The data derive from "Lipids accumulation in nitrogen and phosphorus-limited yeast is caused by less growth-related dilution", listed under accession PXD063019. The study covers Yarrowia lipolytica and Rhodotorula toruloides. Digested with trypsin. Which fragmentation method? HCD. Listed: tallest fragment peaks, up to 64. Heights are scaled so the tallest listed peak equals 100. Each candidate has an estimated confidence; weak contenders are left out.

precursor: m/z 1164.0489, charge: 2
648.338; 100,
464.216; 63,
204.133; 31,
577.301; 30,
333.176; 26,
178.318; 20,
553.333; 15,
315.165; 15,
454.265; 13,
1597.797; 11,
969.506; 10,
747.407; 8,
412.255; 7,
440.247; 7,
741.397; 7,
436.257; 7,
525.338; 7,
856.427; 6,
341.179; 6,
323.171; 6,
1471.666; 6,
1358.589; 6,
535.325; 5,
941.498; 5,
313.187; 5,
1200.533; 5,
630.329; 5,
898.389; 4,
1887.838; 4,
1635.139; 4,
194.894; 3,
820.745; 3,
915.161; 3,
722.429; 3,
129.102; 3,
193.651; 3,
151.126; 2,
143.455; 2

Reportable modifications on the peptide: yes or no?
Yes, specifically trioxidation on C16.

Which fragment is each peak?
y6: 648.34
y4: 464.22
y2: 204.13
y5: 577.30
y3: 333.18
b6: 553.33
y3-18: 315.17
b10: 969.51
y7: 747.41
a5: 412.26
b5: 440.25
b8: 741.40
a6: 525.34
b9: 856.43
b4: 341.18
b4-18: 323.17
y14: 1471.67
y13: 1358.59
b6-18: 535.33
a4: 313.19
y11: 1200.53
y6-18: 630.33
y8: 898.39
y18: 1887.84
y1-18: 129.10

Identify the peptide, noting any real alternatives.
VSGPVIGMDLGTTNSC[+47.9847]VALMEGK
ID confidence: 0.90
Other candidates: none in contention

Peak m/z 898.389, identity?
m/z: 898.389 | Ion: y8 | Description: the last 8 residues (CVALMEGK), charge 1+